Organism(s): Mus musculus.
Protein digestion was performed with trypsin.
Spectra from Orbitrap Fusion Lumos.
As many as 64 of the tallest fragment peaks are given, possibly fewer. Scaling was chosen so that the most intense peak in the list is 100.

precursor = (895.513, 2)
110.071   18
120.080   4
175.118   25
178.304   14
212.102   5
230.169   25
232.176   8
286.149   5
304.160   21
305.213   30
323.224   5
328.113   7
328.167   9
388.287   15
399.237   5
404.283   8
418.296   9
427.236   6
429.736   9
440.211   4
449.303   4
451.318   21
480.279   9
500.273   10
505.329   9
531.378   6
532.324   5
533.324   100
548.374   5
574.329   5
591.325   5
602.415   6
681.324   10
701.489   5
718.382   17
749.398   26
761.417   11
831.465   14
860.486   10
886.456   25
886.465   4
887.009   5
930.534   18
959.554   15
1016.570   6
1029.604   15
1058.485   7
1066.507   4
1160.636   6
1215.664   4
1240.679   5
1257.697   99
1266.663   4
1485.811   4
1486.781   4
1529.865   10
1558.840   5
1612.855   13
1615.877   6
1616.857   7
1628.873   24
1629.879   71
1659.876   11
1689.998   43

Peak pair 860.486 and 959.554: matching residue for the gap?
For a gap of 99.068, the match is valine (V), with residue mass 99.068.

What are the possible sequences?
[+304.2071]-K[+100.0160]PMVVLGSSALQR
Posterior probability: 0.90
Runners-up: none

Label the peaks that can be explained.
ion	m/z
y1	175.118
y5	574.329
y7	718.382
y8	831.465
y9	930.534
y10	1029.604
y11	1160.636
y12	1257.697
b1	533.324
b3	761.417
b4	860.486
b5	959.554
y2-NH3	286.149
y3-NH3	399.237
y12-NH3	1240.679
a1	505.329
int(PMV)	328.167
int(PMVV)	427.236
tag ion	305.213

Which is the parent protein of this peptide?
NADH-ubiquinone oxidoreductase 75 kDa subunit, mitochondrial (Ndufs1, Q91VD9), residues 471 to 483.

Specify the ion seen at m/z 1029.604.
The ion y10 gives the peak at m/z 1029.604; it corresponds to the last 10 residues (VVLGSSALQR), charge 1+.

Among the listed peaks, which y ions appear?
y1, y5, y7, y8, y9, y10, y11 and y12.

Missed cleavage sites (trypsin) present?
None present.